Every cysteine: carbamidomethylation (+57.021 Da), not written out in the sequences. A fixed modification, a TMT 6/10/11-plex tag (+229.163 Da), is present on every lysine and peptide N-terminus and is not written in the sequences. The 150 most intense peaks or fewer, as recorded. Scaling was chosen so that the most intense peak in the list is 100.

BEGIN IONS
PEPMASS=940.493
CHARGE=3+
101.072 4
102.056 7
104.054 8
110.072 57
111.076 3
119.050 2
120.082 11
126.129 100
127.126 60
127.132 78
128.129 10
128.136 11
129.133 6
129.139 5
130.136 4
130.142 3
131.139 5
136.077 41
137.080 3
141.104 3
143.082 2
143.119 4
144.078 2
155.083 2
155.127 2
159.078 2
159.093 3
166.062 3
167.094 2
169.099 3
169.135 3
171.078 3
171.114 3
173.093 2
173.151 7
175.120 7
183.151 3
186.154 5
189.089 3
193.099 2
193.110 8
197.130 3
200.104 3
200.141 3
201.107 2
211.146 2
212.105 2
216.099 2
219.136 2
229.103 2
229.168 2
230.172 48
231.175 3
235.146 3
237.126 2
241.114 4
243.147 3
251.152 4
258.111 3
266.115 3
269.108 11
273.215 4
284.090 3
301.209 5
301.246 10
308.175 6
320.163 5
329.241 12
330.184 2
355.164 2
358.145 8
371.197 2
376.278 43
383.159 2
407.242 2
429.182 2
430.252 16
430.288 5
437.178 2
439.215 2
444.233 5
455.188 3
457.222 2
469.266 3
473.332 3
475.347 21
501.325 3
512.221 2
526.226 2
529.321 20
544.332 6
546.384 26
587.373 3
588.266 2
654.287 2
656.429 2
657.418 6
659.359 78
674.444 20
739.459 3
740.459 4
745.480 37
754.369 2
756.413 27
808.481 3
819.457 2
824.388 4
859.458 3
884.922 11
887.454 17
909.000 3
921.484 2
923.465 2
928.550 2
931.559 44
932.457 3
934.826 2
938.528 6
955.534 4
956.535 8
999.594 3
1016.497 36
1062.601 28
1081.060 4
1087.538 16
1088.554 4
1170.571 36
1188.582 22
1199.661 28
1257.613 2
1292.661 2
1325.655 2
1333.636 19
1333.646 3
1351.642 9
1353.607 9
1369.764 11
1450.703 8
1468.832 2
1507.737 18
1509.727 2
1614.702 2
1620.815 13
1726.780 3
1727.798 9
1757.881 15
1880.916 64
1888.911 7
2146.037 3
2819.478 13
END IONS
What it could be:
- VTNDPMEATYVGIHMWAQAVK (prob. 0.99)
Modified residues: only the fixed ones
Molecular formula: C121[13C]8H201N29[15N]2O35S2
Matched intensity: 77%
Neutral mass: 2818.457 Da
Stretches of unproven order: none
Assigned peaks:
- 376.278: y1+
- 475.347: y2+
- 546.384: y3+
- 674.444: y4+
- 745.480: y5+
- 931.559: y6+
- 1062.601: y7+
- 1199.661: y8+
- 1369.764: y10+
- 1468.832: y11+
- 1081.060: y17++
- 329.241: b1+
- 430.288: b2+
- 544.332: b3+
- 659.359: b4+
- 756.413: b5+
- 887.454: b6+
- 1016.497: b7+
- 1087.538: b8+
- 1188.582: b9+
- 1351.642: b10+
- 1450.703: b11+
- 1507.737: b12+
- 1620.815: b13+
- 1757.881: b14+
- 1888.911: b15+
- 2146.037: b17+
- 656.429: y4-H2O+
- 657.418: y4-NH3+
- 1170.571: b9-H2O+
- 1333.636: b10-H2O+
- 301.246: a1+
- 859.458: a6+
- 934.826: p-NH3+++
- 2819.478: p+
- 143.119: GI-CO internal
- 155.083: AT-H2O internal
- 171.114: GI internal
- 173.093: AT internal
- 200.104: AQ internal
- 201.107: PM-CO internal
- 216.099: TN internal
- 229.103: PM internal
- 241.114: HM-CO internal
- 251.152: IH internal
- 269.108: HM internal
- 308.175: GIH internal
- 320.163: YVG internal
- 358.145: PME internal
- 407.242: VGIH internal
- 429.182: PMEA internal
- 439.215: GIHM internal
- 455.188: HMW internal
- 457.222: WAQA internal
- 526.226: HMWA internal
- 101.072: Q immonium
- 102.056: E immonium
- 104.054: M immonium
- 110.072: H immonium
- 136.077: Y immonium
- 159.093: W immonium
- 230.172: cleaved tag
- 126.129: reporter
- 127.126: reporter
- 127.132: reporter
- 128.129: reporter
- 128.136: reporter
- 129.133: reporter
- 129.139: reporter
- 130.136: reporter
- 130.142: reporter
- 131.139: reporter
- 111.076: H immonium isotope
- 137.080: Y immonium isotope
- 231.175: cleaved tag isotope

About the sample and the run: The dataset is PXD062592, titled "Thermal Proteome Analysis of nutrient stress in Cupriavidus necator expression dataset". Taxon: Cupriavidus necator H16. The sample: strain: H16; material: cells. Protease: trypsin. Measurements were performed with Q Exactive as the instrument. Charge deconvolution was applied to those fragments whose charge was readable.